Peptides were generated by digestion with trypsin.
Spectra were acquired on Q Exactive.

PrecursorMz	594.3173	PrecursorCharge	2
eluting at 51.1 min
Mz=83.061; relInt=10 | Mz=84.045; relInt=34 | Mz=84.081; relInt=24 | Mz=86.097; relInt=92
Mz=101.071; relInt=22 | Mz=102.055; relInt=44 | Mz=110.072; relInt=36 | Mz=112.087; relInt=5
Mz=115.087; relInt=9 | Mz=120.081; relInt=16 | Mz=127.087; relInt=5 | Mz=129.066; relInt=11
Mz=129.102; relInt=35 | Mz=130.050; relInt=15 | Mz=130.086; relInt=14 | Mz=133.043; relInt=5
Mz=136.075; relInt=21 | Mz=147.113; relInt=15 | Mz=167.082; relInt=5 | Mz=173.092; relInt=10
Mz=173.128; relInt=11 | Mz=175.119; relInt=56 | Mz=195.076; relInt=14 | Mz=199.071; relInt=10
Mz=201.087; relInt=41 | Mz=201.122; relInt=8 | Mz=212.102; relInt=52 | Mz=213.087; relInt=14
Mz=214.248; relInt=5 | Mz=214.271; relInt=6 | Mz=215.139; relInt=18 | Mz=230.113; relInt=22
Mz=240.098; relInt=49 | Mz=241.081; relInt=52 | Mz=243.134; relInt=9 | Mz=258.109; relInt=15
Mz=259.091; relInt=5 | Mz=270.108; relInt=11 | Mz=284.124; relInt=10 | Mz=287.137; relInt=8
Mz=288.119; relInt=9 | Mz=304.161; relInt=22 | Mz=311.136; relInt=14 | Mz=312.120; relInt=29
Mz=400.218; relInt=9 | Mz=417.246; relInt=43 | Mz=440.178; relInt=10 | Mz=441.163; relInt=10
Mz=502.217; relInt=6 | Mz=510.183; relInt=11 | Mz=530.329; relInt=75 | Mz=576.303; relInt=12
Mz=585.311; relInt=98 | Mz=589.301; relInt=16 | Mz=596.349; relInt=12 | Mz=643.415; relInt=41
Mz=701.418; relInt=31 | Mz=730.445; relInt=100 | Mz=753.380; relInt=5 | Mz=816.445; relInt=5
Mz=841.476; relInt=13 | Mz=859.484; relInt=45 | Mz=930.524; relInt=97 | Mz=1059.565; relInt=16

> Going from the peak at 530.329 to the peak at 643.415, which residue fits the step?
The difference is 113.086, which corresponds to leucine or isoleucine (L/I), residue mass 113.084.

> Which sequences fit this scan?
QEAESILLER (very strong)

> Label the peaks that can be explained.
175.119,y1
304.161,y2
417.246,y3
530.329,y4
643.415,y5
730.445,y6
859.484,y7
930.524,y8
1059.565,y9
258.109,b2
287.137,y2-NH3
400.218,y3-NH3
841.476,y7-H2O
240.098,b2-H2O
241.081,b2-NH3
311.136,b3-H2O
312.120,b3-NH3
440.178,b4-H2O
441.163,b4-NH3
753.380,b7-H2O
101.071,a1
230.113,a2
585.311,p-H2O++
173.092,int(EA-CO)
173.128,int(SI-CO)
201.087,int(EA)
201.122,int(SI)
215.139,int(LE-CO)
243.134,int(LE)
270.108,int(AES-H2O)
288.119,int(AES)
84.045,imm E-H2O
86.097,imm L/I
102.055,imm E
112.087,imm R-NH3

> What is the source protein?
Growth factor receptor-bound protein 2 (DPMN_030915, A0A9D4RHJ1), residues 68 to 77.

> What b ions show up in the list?
b2.

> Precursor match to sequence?
m/z (calc) = 594.3170; error = +0.6 ppm.